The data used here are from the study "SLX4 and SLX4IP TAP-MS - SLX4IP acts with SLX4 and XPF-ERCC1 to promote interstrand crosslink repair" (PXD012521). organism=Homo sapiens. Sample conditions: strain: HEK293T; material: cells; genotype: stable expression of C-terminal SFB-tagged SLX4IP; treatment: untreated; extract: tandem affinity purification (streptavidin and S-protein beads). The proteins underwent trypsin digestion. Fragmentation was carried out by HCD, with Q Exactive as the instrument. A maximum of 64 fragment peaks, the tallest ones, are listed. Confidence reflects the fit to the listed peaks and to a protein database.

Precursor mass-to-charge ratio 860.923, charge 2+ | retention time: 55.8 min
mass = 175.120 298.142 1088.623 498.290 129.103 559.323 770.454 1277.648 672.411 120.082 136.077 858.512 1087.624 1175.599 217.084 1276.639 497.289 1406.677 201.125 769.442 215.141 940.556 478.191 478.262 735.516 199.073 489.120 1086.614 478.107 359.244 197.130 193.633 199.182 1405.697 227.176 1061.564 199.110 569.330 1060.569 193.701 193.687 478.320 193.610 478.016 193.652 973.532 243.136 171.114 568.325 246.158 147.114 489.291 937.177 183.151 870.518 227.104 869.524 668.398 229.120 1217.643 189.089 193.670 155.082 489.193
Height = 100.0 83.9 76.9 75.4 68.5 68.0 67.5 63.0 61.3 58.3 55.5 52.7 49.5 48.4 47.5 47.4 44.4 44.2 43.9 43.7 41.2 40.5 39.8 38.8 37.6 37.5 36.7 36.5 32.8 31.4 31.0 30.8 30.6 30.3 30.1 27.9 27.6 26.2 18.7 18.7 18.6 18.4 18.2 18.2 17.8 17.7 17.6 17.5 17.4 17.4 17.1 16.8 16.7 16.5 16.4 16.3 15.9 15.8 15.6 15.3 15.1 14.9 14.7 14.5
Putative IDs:
#1 DTVETS(fo)SDSVIAEIAR: fairly confident, 85%
Modified residues: formylation on S6
Intensity explained: 35%
From protein: Protein SLX4IP (SLX4IP, Q5VYV7)
Residues: 188-203
Interpreted peaks:
y(1)	175.12
b(3)-H2O	298.14
y(5)	559.32
y(12) 13C	1277.65
y(6)	672.41
y(8)	858.51
y(11)	1175.60
b(2)	217.08
y(12)	1276.64
y(9)-H2O(2+)	478.26
b(2)-H2O	199.07
y(3)	359.24
y(13)	1405.70
y(10)	1060.57
y(9)	973.53
y(2)	246.16
a(2)	189.09